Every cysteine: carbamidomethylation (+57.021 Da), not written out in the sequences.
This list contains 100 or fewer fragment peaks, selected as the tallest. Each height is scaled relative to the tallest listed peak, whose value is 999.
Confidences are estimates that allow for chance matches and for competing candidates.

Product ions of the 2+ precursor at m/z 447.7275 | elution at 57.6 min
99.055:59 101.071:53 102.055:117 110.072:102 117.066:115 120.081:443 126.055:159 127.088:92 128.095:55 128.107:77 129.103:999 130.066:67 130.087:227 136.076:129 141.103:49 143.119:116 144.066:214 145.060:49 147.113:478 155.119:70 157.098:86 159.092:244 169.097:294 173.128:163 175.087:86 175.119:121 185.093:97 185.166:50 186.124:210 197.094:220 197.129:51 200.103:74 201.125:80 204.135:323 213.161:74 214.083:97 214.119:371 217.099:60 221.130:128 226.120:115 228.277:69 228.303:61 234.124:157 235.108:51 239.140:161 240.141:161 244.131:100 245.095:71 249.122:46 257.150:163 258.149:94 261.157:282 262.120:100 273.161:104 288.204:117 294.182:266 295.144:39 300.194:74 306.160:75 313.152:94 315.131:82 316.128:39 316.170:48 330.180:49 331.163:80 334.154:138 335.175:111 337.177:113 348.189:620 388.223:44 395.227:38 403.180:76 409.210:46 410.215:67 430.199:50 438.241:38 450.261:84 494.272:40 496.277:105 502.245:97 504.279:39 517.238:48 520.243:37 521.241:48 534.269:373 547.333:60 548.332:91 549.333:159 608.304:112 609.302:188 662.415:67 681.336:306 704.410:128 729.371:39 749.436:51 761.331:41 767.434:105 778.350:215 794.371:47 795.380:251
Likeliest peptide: VNFWSNK
Probability correct: 0.99
Molecular formula: C42H59N11O11 | Theoretical neutral mass: 893.4396 Da | Mass error: +1.0 ppm | Share of listed intensity explained: 42% | Bonds covered: 6 of 6 | Protein's organism: Bombyx mori | Neutral mass: 893.440 Da | Order not shown by the fragments: none
Peak annotations: 147.113 -> y1; 261.157 -> y2; 348.189 -> y3; 534.269 -> y4; 681.336 -> y5; 795.380 -> y6; 214.119 -> b2; 129.103 -> y1-18; 130.087 -> y1-17; 244.131 -> y2-17; 330.180 -> y3-18; 331.163 -> y3-17; 517.238 -> y4-17; 778.350 -> y6-17; 197.094 -> b2-17; 186.124 -> a2; 120.081 -> imm F; 159.092 -> imm W

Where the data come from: Sampled organism(s): Bombyx mori. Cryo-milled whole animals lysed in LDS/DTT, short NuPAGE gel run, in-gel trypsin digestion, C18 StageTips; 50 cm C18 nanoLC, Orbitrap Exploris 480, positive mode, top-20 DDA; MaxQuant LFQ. The sample was digested using trypsin. MS/MS on Orbitrap Exploris 480, fragmentation by HCD.